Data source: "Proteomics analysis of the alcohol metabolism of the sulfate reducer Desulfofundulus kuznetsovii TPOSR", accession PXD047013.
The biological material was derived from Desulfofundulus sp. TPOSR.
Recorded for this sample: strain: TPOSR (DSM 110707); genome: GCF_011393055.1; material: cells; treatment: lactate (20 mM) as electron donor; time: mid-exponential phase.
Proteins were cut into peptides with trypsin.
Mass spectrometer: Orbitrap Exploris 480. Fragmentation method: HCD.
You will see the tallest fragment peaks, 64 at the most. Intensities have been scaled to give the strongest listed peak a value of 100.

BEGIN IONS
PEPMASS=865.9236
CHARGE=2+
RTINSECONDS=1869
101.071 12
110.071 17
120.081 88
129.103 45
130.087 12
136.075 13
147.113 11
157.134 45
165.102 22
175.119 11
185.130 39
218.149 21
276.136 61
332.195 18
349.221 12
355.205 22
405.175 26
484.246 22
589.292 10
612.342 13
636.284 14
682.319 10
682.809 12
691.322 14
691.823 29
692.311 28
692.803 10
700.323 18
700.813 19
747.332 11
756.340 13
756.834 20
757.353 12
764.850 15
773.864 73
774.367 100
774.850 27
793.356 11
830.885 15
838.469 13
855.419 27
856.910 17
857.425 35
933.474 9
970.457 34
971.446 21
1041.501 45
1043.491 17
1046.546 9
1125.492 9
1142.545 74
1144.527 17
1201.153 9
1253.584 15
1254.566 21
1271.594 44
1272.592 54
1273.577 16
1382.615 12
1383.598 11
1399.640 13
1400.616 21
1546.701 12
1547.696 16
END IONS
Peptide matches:
1. AIFQETADNEKEHAK 0.99
Modifications: none; Formula: C74H115N21O27; Monoisotopic mass: 1729.8271 Da; Precursor error: +3.2 ppm; Precursor neutral mass: 1729.833 Da; Order not shown by the fragments: A1-I2, N9-E10
Interpreted peaks: 774.367 y13²⁺ 13C | 120.081 Imm-F | 1142.545 y10 | 773.864 y13²⁺ | 276.136 int FQ | 1272.592 y11 13C | 157.134 a2 | 129.103 y1-H2O | 1041.501 y9 | 1271.594 y11 | 185.130 b2 | 857.425 precursor-NH3²⁺ | 970.457 y8 | 691.823 y12-NH3²⁺ | 855.419 y7 | 405.175 int FQE | 355.205 y3 | 484.246 y4 | 218.149 y2 | 1254.566 y11-NH3 | 332.195 b3 | 700.323 y12²⁺ | 856.910 precursor-H2O²⁺ | 110.071 Imm-H | 1547.696 y13 13C | 764.850 y13-H2O²⁺ | 1253.584 y11-H2O | 691.322 y12-H2O²⁺ | 636.284 y11²⁺ | 612.342 y5 | 1399.640 y12 | 101.071 Imm-Q | 1382.615 y12-NH3 | 1546.701 y13 | 130.087 y1-NH3 | 757.353 b13²⁺ | 147.113 y1 | 589.292 b5